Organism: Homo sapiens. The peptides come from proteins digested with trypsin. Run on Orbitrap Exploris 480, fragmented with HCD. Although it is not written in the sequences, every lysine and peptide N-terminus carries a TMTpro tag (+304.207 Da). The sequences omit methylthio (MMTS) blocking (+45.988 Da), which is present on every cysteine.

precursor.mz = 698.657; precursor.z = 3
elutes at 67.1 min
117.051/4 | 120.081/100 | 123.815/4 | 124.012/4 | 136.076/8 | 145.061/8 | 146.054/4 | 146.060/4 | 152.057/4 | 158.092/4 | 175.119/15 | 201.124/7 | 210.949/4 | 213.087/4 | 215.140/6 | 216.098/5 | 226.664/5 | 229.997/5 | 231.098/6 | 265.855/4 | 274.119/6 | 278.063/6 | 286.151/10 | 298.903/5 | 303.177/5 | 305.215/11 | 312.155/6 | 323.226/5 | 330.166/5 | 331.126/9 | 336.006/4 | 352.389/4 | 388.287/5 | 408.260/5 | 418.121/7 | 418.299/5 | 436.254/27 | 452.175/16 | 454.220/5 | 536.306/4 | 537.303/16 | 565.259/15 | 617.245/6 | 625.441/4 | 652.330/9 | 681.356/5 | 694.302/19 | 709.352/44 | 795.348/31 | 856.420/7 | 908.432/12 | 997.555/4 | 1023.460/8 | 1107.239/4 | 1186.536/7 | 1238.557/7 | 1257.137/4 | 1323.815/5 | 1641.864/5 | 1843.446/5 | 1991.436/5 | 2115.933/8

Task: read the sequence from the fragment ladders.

The neutral mass calculated from the precursor m/z 698.657 and charge 3+ is 2092.949 Da.

y series from the C-terminal end, starting value H2O + H+ (19.018):
y1 175.119: +156.101 = R
y2 303.177: +128.058 = Q
y3 452.175: +148.998 = C(+45.99)
y4 565.259: +113.084 = L/I
y5 694.302: +129.043 = E
y6 795.348: +101.046 = T
y7 908.432: +113.084 = L/I
y8 1023.460: +115.028 = D
y? 1238.557: +215.097 = perhaps N + T, or Q + S (order unknown)
From the final y ion to the full peptide (MH+): 855.40 = a gap of unknown composition

b series, read from the N-terminus, beginning at a proton (1.007):
b1 436.254: +435.247 = M with the terminal +304.21
b2 537.303: +101.049 = T
b3 652.330: +115.027 = tentatively D
b4 709.352: +57.022 = G
b5 856.420: +147.068 = F
b? 1186.536: +330.116 = a gap of unknown composition

Together the steps give MT<gap 115.027>GF<gap 215.097>DLTELCQR, with each open stretch written as its mass. I and L are not distinguished.

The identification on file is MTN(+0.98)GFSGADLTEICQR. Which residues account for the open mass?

N(+0.98) weighs 115.027, for the gap of 115.027.
SGA weighs 215.091, for the gap of 215.097.
The peptide's calculated mass is 2092.955 Da.

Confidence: very high
Assignments: 120.08 is F immonium | 145.06 is internal SG | 158.09 is y1-NH3 | 175.12 is y1 | 213.09 is internal TE-H2O | 215.14 is internal LT | 216.10 is internal SGA | 231.10 is internal TE | 278.06 is internal CQ | 286.15 is y2-NH3 | 303.18 is y2 | 305.22 is intact tag | 312.16 is internal DLT-H2O | 330.17 is internal DLT | 331.13 is internal SGAD | 408.26 is a1 | 436.25 is b1 | 452.18 is y3 | 537.30 is b2 | 565.26 is y4 | 652.33 is b3 | 681.36 is a4 | 694.30 is y5 | 709.35 is b4 | 795.35 is y6 | 856.42 is b5 | 908.43 is y7 | 1023.46 is y8 | 1186.54 is b9 | 1238.56 is y11